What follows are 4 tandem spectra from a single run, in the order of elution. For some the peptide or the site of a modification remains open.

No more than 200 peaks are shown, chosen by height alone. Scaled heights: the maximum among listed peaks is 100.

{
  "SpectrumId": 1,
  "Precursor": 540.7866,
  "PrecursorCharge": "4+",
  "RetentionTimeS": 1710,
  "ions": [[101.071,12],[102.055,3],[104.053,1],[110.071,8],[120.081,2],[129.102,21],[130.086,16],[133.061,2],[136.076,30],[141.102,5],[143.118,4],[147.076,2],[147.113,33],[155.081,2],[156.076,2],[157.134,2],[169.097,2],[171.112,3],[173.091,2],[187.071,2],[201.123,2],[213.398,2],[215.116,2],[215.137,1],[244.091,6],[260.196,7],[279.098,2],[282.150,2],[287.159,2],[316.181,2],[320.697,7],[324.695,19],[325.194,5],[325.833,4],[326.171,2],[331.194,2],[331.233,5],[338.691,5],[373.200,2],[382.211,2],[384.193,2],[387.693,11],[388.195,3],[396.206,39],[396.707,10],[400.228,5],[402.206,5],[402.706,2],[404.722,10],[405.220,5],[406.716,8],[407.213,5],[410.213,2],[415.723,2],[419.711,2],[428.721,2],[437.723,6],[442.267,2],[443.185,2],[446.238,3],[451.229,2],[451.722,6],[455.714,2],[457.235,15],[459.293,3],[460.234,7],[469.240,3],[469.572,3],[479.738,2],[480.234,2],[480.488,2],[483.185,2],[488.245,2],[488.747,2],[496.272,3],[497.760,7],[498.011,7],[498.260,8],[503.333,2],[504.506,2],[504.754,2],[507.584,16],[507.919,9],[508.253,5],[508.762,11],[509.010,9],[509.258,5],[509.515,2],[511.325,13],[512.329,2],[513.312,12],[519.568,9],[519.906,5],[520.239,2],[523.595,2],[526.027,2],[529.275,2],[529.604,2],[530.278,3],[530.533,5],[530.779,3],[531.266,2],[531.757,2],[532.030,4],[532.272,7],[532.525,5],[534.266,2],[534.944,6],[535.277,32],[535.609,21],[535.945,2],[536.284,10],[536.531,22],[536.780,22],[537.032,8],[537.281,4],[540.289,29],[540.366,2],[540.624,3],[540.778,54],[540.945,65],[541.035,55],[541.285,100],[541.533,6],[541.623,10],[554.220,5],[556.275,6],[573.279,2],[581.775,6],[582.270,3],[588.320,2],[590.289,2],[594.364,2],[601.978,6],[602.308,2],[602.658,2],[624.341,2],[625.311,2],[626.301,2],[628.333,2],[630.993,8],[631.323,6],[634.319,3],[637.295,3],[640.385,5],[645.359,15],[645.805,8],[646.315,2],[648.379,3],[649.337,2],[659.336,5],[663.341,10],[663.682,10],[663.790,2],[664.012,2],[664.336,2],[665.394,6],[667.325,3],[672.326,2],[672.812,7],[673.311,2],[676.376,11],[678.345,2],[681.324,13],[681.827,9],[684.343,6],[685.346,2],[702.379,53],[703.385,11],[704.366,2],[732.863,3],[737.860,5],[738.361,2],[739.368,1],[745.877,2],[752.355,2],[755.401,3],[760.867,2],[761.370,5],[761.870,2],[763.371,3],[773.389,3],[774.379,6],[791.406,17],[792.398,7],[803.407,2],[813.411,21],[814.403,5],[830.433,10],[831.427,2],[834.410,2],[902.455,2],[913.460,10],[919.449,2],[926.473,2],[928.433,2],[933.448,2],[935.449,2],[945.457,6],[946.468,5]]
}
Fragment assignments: nothing assigned
Proposed sequence: none found
Neutral mass: 2159.117 Da
Part of the spectrum fits: KRDIYDQGGEQAIK, charge 3, m/z 540.95; its peaks: y1 147.113, y2 260.196, y3 331.233, b3 400.228, y4 459.293, b4 513.312, y6 645.359, b5 676.376, y7 702.379, b6 791.406, y8 830.433, y9 945.457

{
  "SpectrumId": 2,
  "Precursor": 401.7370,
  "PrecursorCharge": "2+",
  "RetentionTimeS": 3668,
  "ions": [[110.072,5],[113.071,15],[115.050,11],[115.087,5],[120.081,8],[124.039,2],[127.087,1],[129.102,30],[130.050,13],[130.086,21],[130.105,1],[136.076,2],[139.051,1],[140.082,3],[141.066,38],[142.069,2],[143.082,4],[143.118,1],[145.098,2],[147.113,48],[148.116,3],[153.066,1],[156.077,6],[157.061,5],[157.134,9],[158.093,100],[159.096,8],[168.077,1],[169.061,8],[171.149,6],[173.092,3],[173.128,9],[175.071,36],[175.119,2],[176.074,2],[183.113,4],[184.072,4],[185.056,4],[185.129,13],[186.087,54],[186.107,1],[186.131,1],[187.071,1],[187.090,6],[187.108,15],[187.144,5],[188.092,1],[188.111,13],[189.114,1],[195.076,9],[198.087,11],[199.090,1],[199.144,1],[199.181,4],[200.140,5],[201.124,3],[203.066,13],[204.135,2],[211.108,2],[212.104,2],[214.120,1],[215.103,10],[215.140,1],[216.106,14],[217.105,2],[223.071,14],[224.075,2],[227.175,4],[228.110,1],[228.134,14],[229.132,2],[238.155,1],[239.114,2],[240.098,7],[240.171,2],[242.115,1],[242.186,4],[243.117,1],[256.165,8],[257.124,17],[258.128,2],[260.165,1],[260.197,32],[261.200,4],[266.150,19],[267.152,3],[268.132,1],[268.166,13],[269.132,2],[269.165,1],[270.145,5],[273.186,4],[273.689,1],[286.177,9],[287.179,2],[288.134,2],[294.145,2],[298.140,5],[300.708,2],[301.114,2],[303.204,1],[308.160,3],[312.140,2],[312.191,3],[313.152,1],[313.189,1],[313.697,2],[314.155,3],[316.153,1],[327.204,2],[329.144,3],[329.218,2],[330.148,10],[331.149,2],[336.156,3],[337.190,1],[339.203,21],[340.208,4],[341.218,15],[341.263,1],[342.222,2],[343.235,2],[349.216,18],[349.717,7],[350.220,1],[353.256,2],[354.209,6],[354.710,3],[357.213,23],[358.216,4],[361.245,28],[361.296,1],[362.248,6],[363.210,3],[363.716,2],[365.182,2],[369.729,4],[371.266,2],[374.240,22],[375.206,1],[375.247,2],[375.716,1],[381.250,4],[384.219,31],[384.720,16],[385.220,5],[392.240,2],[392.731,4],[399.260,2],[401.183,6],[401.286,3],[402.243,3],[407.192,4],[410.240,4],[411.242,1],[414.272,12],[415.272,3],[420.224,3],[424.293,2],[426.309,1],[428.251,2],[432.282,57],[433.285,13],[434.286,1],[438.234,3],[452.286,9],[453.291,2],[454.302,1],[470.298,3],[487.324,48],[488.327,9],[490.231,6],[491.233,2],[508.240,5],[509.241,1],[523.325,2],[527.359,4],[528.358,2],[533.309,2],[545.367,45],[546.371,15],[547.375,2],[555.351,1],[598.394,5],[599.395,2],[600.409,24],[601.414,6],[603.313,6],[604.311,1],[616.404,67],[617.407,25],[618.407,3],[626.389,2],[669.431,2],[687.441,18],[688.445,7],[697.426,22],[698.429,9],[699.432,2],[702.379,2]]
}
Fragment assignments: y1-H2O 129.102, y1-NH3 130.086, y1-H2O M+1 130.105, y1 147.113, y1 M+1 148.116, a2 175.071, a2 M+1 176.074, b2-H2O 185.056, b2 203.066, y2-H2O 242.186, y2 260.197, y2 M+1 261.200, b3-H2O 298.140, y5++ 300.708, b3 316.153, internal LIN 341.218, internal LIN M+1 342.222, y3-NH3 357.213, y3-NH3 M+1 358.216, y3 374.240, y3 M+1 375.247, parent-H2O++ 392.731, internal SLIN 428.251, internal LINL 454.302, y4-NH3 470.298, y4 487.324, y4 M+1 488.327, y5 600.409, y5 M+1 601.414, y6-H2O 669.431, y6 687.441, y6 M+1 688.445
Proposed sequence: DSLINLK
Match confidence: confident, 98%
Mass error: -0.2 ppm
From protein: CDGSH iron-sulfur domain-containing protein 2 (Cisd2, Q9CQB5)
Neutral mass: 801.459 Da

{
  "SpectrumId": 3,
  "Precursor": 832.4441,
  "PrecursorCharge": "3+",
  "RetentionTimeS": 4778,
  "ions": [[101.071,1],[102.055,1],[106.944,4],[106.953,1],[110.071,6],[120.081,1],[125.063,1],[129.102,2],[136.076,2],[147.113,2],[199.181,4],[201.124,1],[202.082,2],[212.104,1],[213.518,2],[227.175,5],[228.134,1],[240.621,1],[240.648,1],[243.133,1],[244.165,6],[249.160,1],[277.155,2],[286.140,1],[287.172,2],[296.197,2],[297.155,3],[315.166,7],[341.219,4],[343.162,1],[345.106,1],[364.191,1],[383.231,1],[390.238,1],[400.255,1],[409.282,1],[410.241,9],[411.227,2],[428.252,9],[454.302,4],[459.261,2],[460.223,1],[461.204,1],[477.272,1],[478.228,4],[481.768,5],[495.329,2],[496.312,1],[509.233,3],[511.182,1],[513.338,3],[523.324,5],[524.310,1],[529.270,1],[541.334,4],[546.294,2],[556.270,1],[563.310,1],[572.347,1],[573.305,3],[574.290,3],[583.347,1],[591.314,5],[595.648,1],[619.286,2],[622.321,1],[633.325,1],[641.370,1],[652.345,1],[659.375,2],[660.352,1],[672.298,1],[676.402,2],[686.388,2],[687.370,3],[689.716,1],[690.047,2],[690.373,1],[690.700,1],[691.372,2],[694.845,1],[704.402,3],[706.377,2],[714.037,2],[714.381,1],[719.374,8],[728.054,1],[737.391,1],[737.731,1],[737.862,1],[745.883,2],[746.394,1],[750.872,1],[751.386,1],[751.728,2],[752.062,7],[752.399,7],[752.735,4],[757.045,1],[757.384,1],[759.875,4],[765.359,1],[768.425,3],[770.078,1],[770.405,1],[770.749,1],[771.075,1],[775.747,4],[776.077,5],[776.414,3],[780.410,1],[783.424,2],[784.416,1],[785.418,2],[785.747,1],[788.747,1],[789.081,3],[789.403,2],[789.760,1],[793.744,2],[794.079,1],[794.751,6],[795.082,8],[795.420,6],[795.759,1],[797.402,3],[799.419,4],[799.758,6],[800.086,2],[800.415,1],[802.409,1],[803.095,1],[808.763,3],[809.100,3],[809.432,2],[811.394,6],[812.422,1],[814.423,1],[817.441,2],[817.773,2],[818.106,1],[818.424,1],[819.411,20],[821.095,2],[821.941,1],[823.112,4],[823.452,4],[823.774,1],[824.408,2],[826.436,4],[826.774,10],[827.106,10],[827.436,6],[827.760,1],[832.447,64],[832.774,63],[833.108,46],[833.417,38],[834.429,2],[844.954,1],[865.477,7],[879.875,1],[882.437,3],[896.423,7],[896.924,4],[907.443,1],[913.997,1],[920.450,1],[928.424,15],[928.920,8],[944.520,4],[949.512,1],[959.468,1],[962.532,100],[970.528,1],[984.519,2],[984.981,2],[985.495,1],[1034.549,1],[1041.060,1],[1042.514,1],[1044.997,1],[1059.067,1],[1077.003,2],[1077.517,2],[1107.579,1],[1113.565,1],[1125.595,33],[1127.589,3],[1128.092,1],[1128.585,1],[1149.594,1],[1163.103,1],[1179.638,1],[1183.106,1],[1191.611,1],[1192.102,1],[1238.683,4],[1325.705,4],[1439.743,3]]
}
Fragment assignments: nothing assigned
Proposed sequence: no reliable match
Neutral mass: 2494.310 Da

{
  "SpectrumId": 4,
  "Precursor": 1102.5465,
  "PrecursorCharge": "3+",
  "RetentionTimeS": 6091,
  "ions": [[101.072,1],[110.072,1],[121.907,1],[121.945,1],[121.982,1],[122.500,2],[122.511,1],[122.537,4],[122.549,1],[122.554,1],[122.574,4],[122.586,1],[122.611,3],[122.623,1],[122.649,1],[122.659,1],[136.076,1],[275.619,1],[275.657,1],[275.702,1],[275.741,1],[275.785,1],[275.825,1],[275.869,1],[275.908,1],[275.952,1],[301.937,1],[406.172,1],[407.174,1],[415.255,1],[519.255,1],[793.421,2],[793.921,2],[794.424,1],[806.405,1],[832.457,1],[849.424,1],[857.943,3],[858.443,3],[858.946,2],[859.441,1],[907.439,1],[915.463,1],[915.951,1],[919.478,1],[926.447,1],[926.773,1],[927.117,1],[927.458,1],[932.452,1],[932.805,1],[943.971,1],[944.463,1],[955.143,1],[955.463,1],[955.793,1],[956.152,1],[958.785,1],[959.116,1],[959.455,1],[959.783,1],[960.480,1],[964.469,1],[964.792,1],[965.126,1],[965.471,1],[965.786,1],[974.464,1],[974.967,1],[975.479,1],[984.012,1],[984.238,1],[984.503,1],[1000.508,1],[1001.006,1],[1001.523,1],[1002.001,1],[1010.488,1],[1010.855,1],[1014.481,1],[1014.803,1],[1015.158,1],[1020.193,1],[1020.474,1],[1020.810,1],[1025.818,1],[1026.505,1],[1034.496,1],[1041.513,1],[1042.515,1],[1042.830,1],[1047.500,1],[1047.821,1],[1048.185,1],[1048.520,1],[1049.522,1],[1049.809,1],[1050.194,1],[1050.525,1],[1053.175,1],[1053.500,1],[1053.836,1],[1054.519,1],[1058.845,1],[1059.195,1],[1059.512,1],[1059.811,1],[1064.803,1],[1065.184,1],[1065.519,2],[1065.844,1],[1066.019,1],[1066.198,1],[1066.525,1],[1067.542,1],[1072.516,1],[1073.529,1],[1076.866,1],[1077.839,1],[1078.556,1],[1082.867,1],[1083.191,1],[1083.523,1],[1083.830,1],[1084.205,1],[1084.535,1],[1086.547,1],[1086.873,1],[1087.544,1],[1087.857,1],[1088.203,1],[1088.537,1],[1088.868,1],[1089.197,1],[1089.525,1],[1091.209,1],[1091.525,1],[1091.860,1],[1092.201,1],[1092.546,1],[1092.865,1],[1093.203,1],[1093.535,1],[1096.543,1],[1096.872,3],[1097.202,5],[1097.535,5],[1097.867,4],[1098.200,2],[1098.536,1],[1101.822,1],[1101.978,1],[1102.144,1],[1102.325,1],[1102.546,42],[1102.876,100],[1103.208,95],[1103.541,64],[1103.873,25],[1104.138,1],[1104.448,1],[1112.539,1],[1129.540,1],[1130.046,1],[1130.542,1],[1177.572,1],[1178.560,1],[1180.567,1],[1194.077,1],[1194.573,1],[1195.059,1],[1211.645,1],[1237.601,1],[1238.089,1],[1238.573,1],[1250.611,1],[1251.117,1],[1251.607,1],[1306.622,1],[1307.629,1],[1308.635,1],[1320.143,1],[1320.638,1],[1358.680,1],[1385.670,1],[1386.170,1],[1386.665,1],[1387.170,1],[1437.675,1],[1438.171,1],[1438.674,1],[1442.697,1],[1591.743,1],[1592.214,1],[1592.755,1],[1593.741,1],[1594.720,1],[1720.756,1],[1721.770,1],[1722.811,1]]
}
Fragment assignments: nothing assigned
Proposed sequence: unassigned
Neutral mass: 3304.618 Da

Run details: Sample source (organism): Mus musculus. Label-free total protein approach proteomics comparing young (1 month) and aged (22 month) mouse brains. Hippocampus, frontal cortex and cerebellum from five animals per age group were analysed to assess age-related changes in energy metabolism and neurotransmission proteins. Conditions of this sample: strain: C57BL/10J; extract: SDS lysate, MED FASP LysC and trypsin digest. Protease: trypsin. MS2 spectra: HCD, acquired on Q Exactive HF.